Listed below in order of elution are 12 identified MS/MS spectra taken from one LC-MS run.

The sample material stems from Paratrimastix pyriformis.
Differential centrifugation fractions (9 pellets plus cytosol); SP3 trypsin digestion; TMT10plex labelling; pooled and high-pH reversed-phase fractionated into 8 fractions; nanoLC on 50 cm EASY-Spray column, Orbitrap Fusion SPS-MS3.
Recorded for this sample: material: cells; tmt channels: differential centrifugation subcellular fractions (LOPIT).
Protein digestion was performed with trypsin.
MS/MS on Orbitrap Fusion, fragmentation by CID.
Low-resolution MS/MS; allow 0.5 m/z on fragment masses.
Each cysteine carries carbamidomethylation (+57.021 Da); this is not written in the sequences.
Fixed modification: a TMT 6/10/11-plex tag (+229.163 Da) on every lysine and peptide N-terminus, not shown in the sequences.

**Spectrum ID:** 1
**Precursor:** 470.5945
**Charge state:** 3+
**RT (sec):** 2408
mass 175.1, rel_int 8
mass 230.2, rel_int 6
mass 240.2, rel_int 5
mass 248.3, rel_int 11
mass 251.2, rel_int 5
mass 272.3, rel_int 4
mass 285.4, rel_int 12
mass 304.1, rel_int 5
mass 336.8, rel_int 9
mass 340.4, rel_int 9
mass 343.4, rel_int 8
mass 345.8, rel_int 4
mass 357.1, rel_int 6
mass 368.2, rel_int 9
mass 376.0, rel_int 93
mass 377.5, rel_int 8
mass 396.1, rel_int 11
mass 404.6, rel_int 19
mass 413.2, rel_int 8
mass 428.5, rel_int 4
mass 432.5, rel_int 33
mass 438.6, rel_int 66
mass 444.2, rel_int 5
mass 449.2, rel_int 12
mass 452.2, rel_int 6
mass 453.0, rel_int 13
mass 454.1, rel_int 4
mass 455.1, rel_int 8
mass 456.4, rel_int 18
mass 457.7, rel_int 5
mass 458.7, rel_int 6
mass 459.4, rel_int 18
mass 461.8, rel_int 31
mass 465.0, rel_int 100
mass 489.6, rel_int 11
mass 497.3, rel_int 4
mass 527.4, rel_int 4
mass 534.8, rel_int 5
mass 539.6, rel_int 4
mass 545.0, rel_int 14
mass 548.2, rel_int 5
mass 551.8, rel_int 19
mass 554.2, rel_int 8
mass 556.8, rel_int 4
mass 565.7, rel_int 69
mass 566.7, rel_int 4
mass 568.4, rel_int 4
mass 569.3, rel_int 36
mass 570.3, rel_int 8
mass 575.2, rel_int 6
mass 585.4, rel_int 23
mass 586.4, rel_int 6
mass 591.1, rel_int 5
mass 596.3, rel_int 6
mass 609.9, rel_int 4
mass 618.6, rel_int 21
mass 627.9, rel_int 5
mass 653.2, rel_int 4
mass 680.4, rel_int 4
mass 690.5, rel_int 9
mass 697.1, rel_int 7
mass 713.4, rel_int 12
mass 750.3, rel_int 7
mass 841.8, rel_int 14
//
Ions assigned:
175.1,y1
285.4,y4^2
304.1,y2
340.4,y5-H2O^2
343.4,b1
413.2,y6^2
432.5,y3
456.4,b2
465.0,parent-H2O^3
545.0,b7-H2O^2
569.3,y4
570.3,y4 M+1
585.4,b3
586.4,b3 M+1
618.6,b8^2
713.4,b4
Peptide candidates:
  ILEQQHQER (high)
Bonds covered: 8 of 8
Precursor neutral mass: 1408.762 Da
Order not fixed by the main ion series: none

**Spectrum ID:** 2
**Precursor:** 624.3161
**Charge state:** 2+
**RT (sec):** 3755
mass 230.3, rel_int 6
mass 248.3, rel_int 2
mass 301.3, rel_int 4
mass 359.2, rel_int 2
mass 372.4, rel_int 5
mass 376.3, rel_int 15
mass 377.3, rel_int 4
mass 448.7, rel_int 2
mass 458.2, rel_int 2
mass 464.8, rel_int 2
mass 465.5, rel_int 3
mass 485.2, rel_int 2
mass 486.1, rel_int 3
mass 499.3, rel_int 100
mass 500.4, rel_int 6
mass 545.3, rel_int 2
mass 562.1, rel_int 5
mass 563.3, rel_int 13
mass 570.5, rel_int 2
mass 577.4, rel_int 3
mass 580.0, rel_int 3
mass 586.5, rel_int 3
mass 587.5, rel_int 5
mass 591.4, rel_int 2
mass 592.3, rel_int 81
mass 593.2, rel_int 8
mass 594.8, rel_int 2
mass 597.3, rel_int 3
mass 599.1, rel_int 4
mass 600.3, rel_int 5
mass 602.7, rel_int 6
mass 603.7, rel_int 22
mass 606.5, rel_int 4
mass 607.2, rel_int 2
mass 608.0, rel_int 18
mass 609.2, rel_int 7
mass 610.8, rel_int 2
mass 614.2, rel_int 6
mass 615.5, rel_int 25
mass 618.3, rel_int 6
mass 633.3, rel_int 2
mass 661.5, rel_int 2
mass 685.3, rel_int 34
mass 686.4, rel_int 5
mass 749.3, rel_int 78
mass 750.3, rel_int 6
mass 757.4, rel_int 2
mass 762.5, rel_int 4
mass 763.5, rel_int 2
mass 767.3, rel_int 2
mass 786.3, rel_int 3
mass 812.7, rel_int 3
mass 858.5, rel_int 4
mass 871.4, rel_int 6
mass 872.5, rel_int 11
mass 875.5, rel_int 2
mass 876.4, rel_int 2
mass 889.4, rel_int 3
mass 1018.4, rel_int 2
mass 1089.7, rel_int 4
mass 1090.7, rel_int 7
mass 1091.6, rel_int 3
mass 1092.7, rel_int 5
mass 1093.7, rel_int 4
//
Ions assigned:
301.3,b1
499.3,y4
500.4,y4 M+1
545.3,b3-H2O
563.3,b3
597.3,y5-NH3
614.2,y5
615.5,parent-H2O^2
685.3,y6
686.4,y6 M+1
749.3,b5
750.3,b5 M+1
Peptide candidates:
  AM(+15.99)DADPNLR (fairly high)
Bonds covered: 4 of 8
Precursor neutral mass: 1246.618 Da
Order not fixed by the main ion series: M2-D3, P6-R9

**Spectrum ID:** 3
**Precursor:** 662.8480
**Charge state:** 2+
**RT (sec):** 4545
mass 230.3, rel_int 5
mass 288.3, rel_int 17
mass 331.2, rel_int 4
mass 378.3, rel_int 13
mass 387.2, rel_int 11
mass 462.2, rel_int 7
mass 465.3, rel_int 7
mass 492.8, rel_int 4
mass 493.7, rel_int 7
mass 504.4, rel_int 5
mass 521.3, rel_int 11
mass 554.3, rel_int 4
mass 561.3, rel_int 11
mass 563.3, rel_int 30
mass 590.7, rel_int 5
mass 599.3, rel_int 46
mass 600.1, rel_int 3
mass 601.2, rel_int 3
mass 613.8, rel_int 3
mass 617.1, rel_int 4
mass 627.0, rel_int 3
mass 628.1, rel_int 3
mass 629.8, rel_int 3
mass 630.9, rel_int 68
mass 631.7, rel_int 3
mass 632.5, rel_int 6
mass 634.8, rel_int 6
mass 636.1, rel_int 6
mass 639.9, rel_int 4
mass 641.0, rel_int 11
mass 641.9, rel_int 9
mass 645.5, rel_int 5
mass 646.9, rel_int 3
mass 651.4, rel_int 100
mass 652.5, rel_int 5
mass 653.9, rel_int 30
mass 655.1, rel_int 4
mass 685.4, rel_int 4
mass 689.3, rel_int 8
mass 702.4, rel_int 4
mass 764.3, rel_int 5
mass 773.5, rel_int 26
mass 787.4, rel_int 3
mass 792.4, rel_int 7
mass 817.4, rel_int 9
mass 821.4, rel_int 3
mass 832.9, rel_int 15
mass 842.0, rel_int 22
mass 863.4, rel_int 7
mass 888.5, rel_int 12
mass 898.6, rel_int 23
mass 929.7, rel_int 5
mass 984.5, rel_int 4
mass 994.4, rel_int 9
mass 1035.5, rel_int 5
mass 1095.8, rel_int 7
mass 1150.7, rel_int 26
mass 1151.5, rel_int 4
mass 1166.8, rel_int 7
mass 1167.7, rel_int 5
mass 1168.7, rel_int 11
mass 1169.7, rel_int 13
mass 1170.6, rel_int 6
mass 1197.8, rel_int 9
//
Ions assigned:
331.2,b1
462.2,b2
561.3,b3
653.9,parent-H2O^2
689.3,b4
764.3,y6
817.4,b5
863.4,y7
888.5,b6
994.4,y8
1035.5,b7
1150.7,b8
1151.5,b8 M+1
Peptide candidates:
  TMVQQAFDR (fairly high)
Bonds covered: 8 of 8
Precursor neutral mass: 1323.681 Da
Order not fixed by the main ion series: none

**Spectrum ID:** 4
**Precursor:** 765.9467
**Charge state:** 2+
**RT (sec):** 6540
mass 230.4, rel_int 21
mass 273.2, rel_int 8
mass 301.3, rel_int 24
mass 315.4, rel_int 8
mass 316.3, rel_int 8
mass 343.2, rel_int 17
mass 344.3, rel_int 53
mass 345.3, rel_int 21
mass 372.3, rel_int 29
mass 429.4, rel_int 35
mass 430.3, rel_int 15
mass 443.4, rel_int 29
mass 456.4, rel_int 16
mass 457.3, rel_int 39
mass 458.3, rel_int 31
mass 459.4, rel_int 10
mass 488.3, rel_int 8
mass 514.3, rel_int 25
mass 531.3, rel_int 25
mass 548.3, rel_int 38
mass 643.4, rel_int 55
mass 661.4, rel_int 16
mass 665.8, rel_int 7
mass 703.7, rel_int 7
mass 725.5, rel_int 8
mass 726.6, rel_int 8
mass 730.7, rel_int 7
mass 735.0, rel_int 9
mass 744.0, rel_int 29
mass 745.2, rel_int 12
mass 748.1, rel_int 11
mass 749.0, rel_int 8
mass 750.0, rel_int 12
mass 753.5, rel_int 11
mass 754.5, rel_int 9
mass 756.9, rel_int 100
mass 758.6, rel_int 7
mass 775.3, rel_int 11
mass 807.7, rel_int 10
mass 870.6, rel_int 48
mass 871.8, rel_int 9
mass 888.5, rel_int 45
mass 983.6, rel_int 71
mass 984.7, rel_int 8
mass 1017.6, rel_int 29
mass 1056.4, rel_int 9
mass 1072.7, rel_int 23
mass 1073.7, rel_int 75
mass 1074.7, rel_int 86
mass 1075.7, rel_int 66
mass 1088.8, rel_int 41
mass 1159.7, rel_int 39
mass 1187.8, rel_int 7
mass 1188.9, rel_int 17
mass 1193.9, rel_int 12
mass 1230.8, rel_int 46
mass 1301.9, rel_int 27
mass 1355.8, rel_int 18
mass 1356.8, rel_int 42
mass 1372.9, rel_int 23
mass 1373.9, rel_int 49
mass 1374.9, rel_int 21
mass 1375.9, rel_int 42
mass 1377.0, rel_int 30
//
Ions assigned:
273.2,a1
301.3,b1
344.3,a2
372.3,b2
443.4,b3
514.3,b4
531.3,y4-NH3
548.3,y4
643.4,b5
661.4,y5
756.9,parent-H2O^2
758.6,y6-NH3
870.6,b7
888.5,y7
983.6,b8
984.7,b8 M+1
1017.6,y8
1088.8,y9
1159.7,y10
1230.8,y11
1356.8,b11
Peptide candidates:
  AAAAELNIPLYR (high)
Bonds covered: 8 of 11
Precursor neutral mass: 1529.879 Da
Order not fixed by the main ion series: L6-N7, P9-Y11

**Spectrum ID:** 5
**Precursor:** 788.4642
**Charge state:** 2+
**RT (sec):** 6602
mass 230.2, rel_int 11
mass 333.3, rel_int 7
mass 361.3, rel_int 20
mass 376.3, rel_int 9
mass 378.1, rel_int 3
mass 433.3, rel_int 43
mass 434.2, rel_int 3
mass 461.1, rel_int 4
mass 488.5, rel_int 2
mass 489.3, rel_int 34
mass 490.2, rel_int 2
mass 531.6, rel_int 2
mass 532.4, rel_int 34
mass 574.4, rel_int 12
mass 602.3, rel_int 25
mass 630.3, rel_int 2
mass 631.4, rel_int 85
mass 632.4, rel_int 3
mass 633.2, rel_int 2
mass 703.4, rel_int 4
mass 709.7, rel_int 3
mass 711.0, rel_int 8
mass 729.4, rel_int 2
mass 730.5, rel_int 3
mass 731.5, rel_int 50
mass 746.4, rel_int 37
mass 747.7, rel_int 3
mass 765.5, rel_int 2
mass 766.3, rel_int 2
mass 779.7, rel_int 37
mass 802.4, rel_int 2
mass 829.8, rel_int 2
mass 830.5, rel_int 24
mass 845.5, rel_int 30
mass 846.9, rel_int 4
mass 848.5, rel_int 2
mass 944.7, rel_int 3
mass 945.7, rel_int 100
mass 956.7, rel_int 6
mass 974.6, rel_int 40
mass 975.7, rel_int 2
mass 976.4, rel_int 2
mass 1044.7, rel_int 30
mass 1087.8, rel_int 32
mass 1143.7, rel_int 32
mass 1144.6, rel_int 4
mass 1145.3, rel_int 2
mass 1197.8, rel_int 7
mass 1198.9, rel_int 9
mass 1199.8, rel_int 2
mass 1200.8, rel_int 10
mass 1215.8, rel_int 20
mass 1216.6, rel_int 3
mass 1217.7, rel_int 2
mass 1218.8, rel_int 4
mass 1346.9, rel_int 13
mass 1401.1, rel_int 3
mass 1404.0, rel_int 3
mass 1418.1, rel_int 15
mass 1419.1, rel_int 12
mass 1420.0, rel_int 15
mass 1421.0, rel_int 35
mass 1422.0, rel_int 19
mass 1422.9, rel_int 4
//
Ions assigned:
333.3,a1
361.3,b1
376.3,y1
433.3,y2
434.2,y2 M+1
489.3,b2
490.2,b2 M+1
532.4,y3
574.4,a3
602.3,b3
631.4,y4
632.4,y4 M+1
703.4,a4
731.5,b4
746.4,y5
779.7,parent-H2O^2
830.5,b5
845.5,y6
945.7,b6
956.7,y7-H2O
974.6,y7
975.7,y7 M+1
1044.7,b7
1087.8,y8
1143.7,b8
1144.6,b8 M+1
1197.8,y9-H2O
1200.8,b9
1215.8,y9
1216.6,y9 M+1
Peptide candidates:
  MQIEVDVVGK (high)
Bonds covered: 9 of 9
Precursor neutral mass: 1574.914 Da
Order not fixed by the main ion series: none

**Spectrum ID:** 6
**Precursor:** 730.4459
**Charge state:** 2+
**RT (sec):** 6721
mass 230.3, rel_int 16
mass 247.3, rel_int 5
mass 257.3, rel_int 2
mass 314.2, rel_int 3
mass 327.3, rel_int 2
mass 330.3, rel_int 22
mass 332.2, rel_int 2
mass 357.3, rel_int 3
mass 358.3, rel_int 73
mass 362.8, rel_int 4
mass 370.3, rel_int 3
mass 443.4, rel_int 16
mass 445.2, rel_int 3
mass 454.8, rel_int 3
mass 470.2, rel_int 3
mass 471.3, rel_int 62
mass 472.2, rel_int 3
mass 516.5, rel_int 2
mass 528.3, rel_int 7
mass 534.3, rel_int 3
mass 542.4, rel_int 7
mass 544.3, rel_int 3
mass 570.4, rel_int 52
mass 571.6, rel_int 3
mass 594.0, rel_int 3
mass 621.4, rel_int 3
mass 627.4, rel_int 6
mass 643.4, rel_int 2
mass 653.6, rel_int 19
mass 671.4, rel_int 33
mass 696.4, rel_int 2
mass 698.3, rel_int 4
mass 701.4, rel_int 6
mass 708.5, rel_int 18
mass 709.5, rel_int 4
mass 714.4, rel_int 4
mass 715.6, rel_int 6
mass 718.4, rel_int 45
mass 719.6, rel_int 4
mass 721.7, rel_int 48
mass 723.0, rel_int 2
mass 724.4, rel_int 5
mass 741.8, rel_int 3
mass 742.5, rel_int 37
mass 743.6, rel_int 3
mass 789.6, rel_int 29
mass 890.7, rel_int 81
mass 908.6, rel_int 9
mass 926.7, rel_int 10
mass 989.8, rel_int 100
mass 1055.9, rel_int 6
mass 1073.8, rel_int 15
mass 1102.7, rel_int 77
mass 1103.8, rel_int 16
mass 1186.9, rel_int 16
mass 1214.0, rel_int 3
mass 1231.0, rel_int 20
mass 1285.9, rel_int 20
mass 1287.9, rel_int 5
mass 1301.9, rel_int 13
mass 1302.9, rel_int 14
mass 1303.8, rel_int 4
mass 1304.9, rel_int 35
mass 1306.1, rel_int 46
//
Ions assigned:
257.3,y2-NH3
330.3,a1
358.3,b1
370.3,y3-NH3
443.4,a2
471.3,b2
472.2,b2 M+1
516.5,y4-H2O
534.3,y4
542.4,a3
570.4,b3
621.4,y5
643.4,a4
653.6,b4-H2O
671.4,b4
718.4,y6
719.6,y6 M+1
721.7,parent-H2O^2
742.5,b5
743.6,b5 M+1
789.6,y7
890.7,y8
908.6,b7-H2O
926.7,b7
989.8,y9
1055.9,b8-H2O
1073.8,b8
1102.7,y10
1103.8,y10 M+1
1186.9,b9
1285.9,b10
Peptide candidates:
  QIVTAPSFLVR (high)
Bonds covered: 10 of 10
Precursor neutral mass: 1458.877 Da
Order not fixed by the main ion series: none

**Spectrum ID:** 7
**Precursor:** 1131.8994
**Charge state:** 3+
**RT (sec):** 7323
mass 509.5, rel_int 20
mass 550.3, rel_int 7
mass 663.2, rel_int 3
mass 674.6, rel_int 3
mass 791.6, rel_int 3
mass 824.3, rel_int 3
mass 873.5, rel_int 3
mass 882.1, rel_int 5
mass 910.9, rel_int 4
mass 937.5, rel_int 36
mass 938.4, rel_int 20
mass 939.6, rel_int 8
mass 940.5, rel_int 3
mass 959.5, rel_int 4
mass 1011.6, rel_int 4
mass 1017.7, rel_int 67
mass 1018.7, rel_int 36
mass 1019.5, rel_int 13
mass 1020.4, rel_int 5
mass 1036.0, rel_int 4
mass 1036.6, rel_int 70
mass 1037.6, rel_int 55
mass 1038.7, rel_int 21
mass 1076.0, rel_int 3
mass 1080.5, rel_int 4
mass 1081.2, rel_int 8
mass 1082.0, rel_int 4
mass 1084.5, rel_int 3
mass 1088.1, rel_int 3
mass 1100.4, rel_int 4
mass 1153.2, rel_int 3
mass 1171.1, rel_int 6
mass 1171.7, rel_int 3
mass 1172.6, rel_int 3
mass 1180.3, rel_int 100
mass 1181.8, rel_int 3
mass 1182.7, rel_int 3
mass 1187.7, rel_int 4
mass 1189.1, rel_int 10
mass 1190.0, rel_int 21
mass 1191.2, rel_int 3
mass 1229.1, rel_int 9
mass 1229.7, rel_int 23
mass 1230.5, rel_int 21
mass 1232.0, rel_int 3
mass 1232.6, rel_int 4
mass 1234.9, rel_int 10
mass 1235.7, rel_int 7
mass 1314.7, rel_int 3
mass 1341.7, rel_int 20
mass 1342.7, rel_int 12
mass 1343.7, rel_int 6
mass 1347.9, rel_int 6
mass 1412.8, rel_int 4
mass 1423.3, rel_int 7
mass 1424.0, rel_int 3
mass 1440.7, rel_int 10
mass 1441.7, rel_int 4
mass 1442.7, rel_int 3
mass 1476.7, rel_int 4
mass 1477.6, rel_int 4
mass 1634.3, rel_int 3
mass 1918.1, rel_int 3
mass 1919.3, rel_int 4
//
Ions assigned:
509.5,y7^2
550.3,y3
674.6,y10^2
791.6,y5
937.5,b7
938.4,b7 M+1
959.5,b17^2
1017.7,y7
1018.7,y7 M+1
1036.6,b8
1037.6,b8 M+1
1080.5,y18^2
1187.7,y9
1189.1,b21^2
1229.1,y21^2 or b22-H2O^2
1234.9,b10
1235.7,b10 M+1
1347.9,y10
1476.7,y11
1477.6,y11 M+1
1918.1,b17
1919.3,b17 M+1
Peptide candidates:
  SM(+15.99)STTAIVPTPDGEDAVECGIPEQLSSK (fairly high)
Bonds covered: 9 of 27
Precursor neutral mass: 3392.676 Da
Order not fixed by the main ion series: S1-I7, P9-T10, P11-V17, G20-I21, P22-E23, Q24-L25, S26-K28

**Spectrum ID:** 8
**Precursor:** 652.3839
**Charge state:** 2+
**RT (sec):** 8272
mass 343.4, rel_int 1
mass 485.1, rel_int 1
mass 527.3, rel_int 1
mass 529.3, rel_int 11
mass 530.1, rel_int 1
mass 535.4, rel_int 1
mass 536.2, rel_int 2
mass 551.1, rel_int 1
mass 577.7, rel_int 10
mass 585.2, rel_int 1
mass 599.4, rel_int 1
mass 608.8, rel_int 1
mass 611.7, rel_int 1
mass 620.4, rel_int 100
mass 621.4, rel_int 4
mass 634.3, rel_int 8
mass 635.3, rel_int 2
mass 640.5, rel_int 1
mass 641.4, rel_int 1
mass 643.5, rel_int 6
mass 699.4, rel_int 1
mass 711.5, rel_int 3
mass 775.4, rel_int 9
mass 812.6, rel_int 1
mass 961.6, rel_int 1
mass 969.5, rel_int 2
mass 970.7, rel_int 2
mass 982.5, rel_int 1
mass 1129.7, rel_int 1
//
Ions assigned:
529.3,b3
530.1,b3 M+1
643.5,parent-H2O^2
699.4,b5
775.4,y7
812.6,b6
1129.7,b9
Peptide candidates:
  LADGLLGLM(+15.99)R (fairly high)
Bonds covered: 4 of 9
Precursor neutral mass: 1302.753 Da
Order not fixed by the main ion series: L1-D3, G4-L5, G7-M9

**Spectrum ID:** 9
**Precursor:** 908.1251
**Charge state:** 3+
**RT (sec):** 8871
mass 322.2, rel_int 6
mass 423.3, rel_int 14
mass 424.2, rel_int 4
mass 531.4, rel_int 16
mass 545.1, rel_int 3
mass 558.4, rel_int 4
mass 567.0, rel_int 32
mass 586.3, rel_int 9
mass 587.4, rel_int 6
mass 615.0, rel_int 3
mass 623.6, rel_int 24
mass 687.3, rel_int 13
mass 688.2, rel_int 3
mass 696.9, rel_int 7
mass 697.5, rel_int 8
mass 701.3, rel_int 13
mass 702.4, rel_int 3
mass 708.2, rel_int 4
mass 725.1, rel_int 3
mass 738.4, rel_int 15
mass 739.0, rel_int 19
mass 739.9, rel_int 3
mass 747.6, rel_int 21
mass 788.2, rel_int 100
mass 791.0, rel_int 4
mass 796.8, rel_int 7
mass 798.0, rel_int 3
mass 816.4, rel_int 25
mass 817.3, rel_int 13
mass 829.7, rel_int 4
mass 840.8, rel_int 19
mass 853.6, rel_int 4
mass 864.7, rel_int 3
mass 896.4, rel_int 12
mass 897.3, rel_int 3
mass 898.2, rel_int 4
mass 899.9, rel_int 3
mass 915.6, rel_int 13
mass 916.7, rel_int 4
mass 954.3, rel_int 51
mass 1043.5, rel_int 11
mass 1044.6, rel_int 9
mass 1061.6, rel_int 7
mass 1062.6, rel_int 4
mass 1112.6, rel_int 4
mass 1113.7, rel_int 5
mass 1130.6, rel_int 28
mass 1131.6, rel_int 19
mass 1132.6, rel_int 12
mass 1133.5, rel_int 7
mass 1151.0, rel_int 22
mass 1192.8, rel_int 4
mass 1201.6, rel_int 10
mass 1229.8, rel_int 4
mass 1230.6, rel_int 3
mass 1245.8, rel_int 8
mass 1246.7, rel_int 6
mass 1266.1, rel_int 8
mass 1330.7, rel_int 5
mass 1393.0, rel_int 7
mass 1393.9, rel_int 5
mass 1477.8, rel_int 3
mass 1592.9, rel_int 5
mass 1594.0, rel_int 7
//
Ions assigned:
322.2,y2
423.3,y3
424.2,y3 M+1
531.4,b7^2
567.0,b8^2
586.3,y4
623.6,b9^2
687.3,b4
688.2,b4 M+1
696.9,b10^2
701.3,y5
702.4,y5 M+1
738.4,b11-H2O^2
747.6,b11^2
788.2,b12-H2O^2
816.4,y6
817.3,y6 M+1
840.8,b13^2
915.6,y7
916.7,y7 M+1
954.3,b15^2
1043.5,y8
1061.6,b7
1062.6,b7 M+1
1112.6,y9-H2O
1130.6,y9
1131.6,y9 M+1
1151.0,b18^2
1229.8,y10
1230.6,y10 M+1
1245.8,b9
1246.7,b9 M+1
1330.7,y11
1393.0,b10
1393.9,b10 M+1
1477.8,y12
1592.9,b12
Peptide candidates:
  EITNPNYALFTVSQVDDYTFR (high)
Bonds covered: 14 of 20
Precursor neutral mass: 2721.353 Da
Order not fixed by the main ion series: E1-N4, P5-Y7, F20-R21

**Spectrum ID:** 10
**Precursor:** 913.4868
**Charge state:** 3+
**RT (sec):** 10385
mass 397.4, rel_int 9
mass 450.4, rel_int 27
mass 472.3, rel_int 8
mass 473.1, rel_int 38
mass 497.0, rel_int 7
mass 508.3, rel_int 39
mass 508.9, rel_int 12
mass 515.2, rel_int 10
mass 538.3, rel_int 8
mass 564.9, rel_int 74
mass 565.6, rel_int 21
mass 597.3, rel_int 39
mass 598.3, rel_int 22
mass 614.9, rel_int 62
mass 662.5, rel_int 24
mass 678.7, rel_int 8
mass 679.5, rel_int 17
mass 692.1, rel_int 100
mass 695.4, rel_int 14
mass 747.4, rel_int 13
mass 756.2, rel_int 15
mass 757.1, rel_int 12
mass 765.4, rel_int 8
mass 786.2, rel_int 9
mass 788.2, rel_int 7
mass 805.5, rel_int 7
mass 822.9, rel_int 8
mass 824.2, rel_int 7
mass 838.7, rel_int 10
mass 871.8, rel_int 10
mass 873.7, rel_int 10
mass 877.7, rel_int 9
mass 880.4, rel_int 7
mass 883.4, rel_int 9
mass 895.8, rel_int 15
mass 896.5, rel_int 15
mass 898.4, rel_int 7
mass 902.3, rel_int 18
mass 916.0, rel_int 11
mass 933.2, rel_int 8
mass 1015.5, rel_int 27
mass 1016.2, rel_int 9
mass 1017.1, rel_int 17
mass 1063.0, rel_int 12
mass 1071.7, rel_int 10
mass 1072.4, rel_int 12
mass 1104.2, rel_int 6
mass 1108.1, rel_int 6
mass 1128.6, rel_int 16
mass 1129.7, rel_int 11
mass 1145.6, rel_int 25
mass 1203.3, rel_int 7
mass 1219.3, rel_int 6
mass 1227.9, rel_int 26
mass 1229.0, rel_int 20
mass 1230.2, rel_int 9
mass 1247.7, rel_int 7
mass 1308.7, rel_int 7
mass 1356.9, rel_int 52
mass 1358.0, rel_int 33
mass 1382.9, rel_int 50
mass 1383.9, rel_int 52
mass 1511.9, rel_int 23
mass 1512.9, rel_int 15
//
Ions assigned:
450.4,y3
473.1,b7^2
564.9,b9^2
597.3,y4
662.5,b4
692.1,y11^2
756.2,b13^2
898.4,y15^2
1015.5,b17^2
1071.7,b18^2
1145.6,b19^2
1227.9,b10
1229.0,b10 M+1
1356.9,b11
1358.0,b11 M+1
1382.9,y11
1383.9,y11 M+1
1511.9,y12
1512.9,y12 M+1
Peptide candidates:
  LATFPQGALVEPGEIM(+15.99)ELFFQR (fairly high)
Bonds covered: 9 of 21
Precursor neutral mass: 2737.439 Da
Order not fixed by the main ion series: L1-F4, P5-G7, A8-L9, P12-G13, E14-E17, F20-R22

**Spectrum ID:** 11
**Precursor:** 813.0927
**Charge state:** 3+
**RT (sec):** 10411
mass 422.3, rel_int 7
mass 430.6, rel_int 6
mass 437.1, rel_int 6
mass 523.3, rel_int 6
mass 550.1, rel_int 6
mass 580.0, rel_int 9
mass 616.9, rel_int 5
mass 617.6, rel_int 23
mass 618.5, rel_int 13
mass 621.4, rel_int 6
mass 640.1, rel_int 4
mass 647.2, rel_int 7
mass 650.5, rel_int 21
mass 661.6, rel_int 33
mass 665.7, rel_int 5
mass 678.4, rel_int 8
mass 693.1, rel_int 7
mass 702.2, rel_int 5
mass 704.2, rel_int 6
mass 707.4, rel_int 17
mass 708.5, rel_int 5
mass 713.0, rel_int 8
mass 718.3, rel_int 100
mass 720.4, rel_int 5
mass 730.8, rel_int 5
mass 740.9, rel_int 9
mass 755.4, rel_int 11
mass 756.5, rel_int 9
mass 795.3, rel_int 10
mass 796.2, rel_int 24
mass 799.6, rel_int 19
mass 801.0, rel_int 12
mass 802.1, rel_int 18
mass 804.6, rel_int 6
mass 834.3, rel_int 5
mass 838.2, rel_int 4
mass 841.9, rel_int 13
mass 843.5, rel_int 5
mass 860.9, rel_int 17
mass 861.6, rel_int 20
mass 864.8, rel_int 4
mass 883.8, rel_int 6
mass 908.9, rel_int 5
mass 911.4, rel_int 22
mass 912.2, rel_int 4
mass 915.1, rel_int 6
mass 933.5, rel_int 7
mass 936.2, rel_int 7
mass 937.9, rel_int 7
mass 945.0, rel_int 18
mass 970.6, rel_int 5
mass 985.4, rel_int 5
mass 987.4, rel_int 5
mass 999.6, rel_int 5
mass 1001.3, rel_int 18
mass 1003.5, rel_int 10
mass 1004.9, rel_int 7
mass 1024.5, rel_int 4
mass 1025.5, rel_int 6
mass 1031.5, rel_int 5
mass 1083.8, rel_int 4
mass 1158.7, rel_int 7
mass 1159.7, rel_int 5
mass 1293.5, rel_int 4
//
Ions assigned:
580.0,b9^2
661.6,b10^2
718.3,y6
755.4,b5-NH3
802.1,b12-H2O^2
843.5,b6
860.9,b13^2
911.4,b14^2
985.4,y8-H2O
1003.5,y8
1158.7,b9
1159.7,b9 M+1
Peptide candidates:
  DILSNAAMLYIWVTPEESR (fairly high)
Bonds covered: 6 of 18
Precursor neutral mass: 2436.256 Da
Order not fixed by the main ion series: D1-A6, A7-L9, W12-V13, P15-R19

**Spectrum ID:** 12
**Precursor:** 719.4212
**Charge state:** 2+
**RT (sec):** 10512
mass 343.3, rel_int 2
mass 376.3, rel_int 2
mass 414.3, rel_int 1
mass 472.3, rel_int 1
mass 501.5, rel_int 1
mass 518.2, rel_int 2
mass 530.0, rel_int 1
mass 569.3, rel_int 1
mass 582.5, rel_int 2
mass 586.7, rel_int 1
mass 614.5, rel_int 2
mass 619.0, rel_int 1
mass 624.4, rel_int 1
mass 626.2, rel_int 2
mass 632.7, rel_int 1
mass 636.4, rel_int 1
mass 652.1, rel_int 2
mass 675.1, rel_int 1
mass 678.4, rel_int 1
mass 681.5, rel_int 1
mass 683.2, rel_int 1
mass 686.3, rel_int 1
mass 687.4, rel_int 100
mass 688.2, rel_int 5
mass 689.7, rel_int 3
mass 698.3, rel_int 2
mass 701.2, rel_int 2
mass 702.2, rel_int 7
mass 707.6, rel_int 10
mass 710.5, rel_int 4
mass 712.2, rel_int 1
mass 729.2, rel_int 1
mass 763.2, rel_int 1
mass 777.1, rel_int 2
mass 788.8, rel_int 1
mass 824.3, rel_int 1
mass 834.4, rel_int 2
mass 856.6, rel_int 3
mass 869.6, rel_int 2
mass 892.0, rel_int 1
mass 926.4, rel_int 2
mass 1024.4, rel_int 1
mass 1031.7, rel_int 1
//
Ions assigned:
582.5,y4
614.5,b4
856.6,b6
Peptide candidates:
  IASLLEM(+15.99)LFR (fairly high)
Bonds covered: 2 of 9
Precursor neutral mass: 1436.828 Da
Order not fixed by the main ion series: I1-L4, L5-E6, M7-R10